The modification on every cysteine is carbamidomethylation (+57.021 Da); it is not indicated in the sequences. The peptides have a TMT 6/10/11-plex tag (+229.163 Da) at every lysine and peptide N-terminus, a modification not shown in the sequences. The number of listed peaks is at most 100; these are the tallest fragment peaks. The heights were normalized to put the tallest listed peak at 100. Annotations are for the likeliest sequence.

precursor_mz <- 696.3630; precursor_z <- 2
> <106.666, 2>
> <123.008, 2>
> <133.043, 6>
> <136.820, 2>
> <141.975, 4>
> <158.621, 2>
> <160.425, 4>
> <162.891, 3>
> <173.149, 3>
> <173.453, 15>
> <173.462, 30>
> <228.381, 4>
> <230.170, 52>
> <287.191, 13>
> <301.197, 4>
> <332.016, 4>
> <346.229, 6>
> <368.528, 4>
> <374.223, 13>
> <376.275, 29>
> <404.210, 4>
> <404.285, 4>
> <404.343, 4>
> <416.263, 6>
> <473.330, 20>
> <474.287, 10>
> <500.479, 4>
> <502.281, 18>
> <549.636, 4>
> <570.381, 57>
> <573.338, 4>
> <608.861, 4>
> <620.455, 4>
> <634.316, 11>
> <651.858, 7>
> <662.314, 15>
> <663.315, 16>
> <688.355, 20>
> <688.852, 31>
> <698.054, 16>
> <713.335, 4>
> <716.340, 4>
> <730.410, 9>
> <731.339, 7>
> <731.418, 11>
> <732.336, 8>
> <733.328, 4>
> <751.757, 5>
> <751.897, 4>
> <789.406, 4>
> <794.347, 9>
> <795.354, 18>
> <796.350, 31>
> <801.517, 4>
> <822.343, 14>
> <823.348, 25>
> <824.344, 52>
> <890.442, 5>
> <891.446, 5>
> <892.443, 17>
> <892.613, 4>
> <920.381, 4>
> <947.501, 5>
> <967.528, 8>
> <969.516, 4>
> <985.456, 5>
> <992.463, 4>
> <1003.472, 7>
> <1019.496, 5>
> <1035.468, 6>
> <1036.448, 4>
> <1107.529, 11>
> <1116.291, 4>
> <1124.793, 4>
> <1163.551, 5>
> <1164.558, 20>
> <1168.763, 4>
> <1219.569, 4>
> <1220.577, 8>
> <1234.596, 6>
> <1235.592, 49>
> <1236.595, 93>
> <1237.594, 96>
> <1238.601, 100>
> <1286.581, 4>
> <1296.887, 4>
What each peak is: 376.275: y1; 473.330: y2; 570.381: y3; 730.410: y4; 890.442: y5; 287.191: b1; 374.223: b2; 502.281: b3; 662.314: b4; 822.343: b5; 346.229: a2; 474.287: a3; 634.316: a4; 794.347: a5; 133.043: imm. C(cam); 230.170: tag ion
Best candidate: GSQCCPPK
Match confidence: very high, 99%
PTMs: only the fixed ones
Formula: C52[13C]8H100N14[15N]2O17S2
Mass error: +0.8 ppm
Bonds covered: 7 of 7
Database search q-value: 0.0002
Protein: Sperm mitochondrial-associated cysteine-rich protein (SMCP, P49901)
Location: 47-54
Species: Homo sapiens
Observed mass: 1390.711 Da

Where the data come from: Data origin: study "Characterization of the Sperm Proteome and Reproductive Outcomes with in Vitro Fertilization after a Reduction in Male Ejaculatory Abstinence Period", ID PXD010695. The biological source of the sample is Homo sapiens. Conditions of this sample: material: sperm from semen; clinical group: normal. The sample was digested using trypsin. Setup: Orbitrap Fusion, HCD.